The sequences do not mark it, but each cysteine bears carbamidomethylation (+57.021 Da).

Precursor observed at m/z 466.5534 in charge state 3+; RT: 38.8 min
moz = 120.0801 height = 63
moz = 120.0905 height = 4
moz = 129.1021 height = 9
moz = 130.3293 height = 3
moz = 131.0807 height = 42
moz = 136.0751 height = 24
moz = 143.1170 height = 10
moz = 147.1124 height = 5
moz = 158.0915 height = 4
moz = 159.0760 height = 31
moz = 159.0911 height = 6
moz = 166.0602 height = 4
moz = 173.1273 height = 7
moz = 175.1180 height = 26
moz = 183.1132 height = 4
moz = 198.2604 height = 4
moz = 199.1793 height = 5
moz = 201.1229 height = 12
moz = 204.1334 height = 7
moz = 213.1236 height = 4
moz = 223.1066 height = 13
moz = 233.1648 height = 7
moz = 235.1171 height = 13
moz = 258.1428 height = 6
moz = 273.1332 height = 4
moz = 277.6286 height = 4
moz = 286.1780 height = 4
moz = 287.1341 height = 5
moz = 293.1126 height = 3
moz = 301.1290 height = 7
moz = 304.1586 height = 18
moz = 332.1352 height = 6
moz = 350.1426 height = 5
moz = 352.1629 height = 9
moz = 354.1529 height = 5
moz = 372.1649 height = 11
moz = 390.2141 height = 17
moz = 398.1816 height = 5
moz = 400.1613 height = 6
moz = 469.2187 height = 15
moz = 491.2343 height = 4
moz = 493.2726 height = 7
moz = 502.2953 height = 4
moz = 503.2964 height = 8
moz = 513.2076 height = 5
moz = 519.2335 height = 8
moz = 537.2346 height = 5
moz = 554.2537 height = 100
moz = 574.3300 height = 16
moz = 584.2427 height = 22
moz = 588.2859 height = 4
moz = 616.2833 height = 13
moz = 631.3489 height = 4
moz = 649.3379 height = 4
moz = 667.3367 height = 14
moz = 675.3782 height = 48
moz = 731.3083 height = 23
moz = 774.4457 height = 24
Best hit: DPHYAFLSYER (99%)
Modifications: none | Formula: C65H88N16O19 | Calculated monoisotopic mass: 1396.6412 Da | Share of listed intensity explained: 57% | Backbone bonds with an ion: 7 of 10 | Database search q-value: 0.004 | Protein: Probable clathrin heavy chain 1 (chc-1, P34574) | Residues: 915-925 | Measured neutral mass: 1396.638 Da
Interpreted peaks: imm. F 120.0801; imm. Y 136.0751; y1-NH3 158.0915; int LS-CO 173.1273; y1 175.1180; int LS-H2O 183.1132; int LS 201.1229; int PH 235.1171; int HY-CO 273.1332; y4^2 277.6286; y2-NH3 287.1341; int YE 293.1126; int HY 301.1290; y2 304.1586; b3-H2O 332.1352; b3 350.1426; int HYA 372.1649; int PHY 398.1816; int PHYA 469.2187; b4 513.2076; int HYAF 519.2335; y4-NH3 537.2346; y4 554.2537; b5 584.2427; int PHYAF 616.2833; y5 667.3367; b6 731.3083

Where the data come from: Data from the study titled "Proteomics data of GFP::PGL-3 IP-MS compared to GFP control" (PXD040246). Species of origin: Caenorhabditis elegans. Experimental condition: material: embryos; treatment: heat stress (26 °C); extract: GFP-Trap immunoprecipitation. Proteolysis: trypsin. Spectra from Orbitrap Exploris 480, fragmentation method HCD.